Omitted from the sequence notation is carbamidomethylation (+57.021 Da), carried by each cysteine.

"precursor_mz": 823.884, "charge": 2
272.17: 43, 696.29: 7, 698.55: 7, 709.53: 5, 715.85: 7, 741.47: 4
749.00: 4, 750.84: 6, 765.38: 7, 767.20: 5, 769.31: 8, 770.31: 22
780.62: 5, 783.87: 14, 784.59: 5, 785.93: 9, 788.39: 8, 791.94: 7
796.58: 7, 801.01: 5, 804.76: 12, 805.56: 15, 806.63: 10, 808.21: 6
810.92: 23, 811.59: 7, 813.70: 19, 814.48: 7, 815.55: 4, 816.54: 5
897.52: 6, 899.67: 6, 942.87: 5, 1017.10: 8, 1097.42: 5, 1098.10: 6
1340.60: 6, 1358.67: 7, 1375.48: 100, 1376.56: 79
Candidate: VQDEIYNFNHDPR (prob. 0.60) or something unlisted (prob. 0.40)
Neutral mass: 1645.753 Da
Fragment assignments: y2+ 272.17, b11+ 1375.48, y12-H2O++ 765.38, b11-NH3+ 1358.67, b11+ iso1 1376.56

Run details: This sample is of Serendipita vermifera MAFF 305830 origin. Conditions of this sample: method: 2D LC-MS/MS, LTQ Orbitrap. Proteins were cut into peptides with trypsin. Expect fragment mass errors of up to 0.5 m/z.